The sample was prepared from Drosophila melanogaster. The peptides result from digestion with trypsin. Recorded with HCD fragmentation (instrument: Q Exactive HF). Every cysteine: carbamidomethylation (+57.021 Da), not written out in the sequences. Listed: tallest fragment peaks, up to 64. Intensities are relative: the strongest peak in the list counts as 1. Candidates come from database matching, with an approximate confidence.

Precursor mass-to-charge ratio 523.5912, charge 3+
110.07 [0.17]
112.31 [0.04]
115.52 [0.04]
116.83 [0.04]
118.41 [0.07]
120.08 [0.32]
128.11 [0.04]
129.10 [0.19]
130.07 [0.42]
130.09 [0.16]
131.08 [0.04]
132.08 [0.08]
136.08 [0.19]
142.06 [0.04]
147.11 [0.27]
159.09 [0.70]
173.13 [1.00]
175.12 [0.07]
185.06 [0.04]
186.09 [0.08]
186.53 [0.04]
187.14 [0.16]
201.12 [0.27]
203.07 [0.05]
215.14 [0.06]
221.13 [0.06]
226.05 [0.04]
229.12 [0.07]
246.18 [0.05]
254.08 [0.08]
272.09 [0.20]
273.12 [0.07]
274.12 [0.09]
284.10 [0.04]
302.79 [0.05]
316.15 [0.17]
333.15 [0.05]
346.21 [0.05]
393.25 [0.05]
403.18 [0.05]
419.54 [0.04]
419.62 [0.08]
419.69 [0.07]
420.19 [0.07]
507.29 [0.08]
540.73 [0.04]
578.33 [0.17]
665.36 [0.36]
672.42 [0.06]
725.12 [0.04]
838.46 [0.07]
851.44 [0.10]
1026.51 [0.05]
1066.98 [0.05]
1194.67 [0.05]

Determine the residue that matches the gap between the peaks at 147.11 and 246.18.
Between the peaks lies a gap of 99.07, matching valine (V), for which the residue mass is 99.07.

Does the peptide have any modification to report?
Negative.

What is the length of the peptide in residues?
A total of 14 residues.

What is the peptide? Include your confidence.
SIDSSLDWSANFVK (99%)

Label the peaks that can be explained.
{"120.08": "Imm-F", "129.10": "y1-H2O", "130.09": "y1-NH3", "147.11": "y1", "159.09": "Imm-W", "173.13": "a2", "185.06": "internal DS-H2O", "186.09": "internal AN", "201.12": "b2", "203.07": "internal DS", "229.12": "internal ID", "246.18": "y2", "273.12": "internal SAN", "274.12": "internal WS", "316.15": "b3", "333.15": "internal ANF", "393.25": "y3", "403.18": "b4", "420.19": "internal SANF", "507.29": "y4", "578.33": "y5", "665.36": "y6", "851.44": "y7"}

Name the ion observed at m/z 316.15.
The annotation at m/z 316.15 is b3, which stands for the first 3 residues (SID), charge 1+.